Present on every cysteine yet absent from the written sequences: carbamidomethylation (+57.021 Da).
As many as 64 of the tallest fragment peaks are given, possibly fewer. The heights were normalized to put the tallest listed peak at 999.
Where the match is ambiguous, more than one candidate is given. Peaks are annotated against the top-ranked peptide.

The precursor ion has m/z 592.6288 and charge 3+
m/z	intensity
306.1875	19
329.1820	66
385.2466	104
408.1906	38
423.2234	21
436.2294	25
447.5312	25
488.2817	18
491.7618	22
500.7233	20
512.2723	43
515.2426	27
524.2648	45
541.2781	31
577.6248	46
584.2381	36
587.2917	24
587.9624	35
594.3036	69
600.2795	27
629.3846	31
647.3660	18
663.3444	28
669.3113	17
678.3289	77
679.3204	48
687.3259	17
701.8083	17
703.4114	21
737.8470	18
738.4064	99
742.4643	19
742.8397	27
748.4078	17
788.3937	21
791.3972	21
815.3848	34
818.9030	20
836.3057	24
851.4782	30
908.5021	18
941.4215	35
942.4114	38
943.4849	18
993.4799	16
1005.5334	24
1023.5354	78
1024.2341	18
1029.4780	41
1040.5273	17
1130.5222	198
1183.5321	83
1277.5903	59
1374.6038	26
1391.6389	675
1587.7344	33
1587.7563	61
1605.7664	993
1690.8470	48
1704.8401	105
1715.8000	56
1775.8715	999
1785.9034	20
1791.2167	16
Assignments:
- 678.3289: y6
- 815.3848: y7 +H
- 408.1906: y7++
- 1029.4780: y9 +DV
- 515.2426: y9++
- 1130.5222: y10 +T
- 1277.5903: y11 +F
- 1391.6389: y12 +N
- 1605.7664: y13 +K(+86.04)
- 1704.8401: y14 +V
- 385.2466: b3 +AVK(+86.04)
- 1374.6038: y12-NH3
- 687.3259: y12-H2O++
- 1587.7563: y13-H2O
- 943.4849: b8-H2O
- 541.2781: b9-NH3++
- 1775.8715: precursor
- 329.1820: internal K(+86.04)N
Leading candidate: AVK(+86.04)NFTDVHPDYGAR
Estimated confidence: 90%
Close rivals: none
Elemental formula: C79H118N22O25
Bonds covered: 8 of 14
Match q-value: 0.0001
From protein: Catalase (Cat, P24270)
Residues: 478-492
Taxon: Mus musculus
Neutral mass: 1774.865 Da

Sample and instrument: This sample is of Mus musculus origin. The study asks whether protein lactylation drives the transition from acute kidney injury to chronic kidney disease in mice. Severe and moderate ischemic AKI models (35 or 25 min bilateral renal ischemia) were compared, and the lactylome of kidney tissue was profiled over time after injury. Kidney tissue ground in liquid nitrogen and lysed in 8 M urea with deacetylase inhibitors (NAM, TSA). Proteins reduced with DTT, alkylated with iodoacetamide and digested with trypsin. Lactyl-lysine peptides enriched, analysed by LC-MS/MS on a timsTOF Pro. Peptides were generated by digestion with trypsin. Instrument | timsTOF Pro. Charge deconvolution was applied to those fragments whose charge was readable.